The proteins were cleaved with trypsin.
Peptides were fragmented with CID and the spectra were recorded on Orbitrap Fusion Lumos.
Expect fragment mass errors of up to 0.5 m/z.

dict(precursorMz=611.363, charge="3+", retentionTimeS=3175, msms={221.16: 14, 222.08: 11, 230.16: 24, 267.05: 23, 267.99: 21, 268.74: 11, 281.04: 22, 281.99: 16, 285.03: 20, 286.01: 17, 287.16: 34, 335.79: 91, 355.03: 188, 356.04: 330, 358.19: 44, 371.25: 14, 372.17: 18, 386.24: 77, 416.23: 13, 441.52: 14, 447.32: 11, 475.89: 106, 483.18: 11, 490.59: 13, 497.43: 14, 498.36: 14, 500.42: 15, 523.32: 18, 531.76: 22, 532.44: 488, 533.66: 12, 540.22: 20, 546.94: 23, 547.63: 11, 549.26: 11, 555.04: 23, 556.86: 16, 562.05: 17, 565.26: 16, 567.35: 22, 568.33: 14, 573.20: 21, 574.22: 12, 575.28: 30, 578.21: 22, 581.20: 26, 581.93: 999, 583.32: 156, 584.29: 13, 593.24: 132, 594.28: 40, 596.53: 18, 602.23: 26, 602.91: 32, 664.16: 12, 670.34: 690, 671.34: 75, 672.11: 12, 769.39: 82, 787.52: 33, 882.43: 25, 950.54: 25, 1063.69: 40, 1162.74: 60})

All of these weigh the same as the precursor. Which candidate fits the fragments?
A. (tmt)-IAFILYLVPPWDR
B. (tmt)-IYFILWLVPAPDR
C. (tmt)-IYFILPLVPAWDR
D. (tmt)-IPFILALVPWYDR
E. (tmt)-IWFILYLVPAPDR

Candidate A. Series b and y, matched ions: 13 for A, 3 for B, 5 for C, 0 for D and 1 for E.

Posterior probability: 99%
Ions assigned: {"b8++": 581.93, "y5": 670.34, "b7++": 532.44, "b6++": 475.89, "y5++": 335.79, "y6": 769.39, "a2": 386.24, "y5 M+1": 671.34, "b8": 1162.74, "b7": 1063.69, "y4++": 287.16, "b5": 787.52, "y7": 882.43, "b6": 950.54, "y4": 573.20}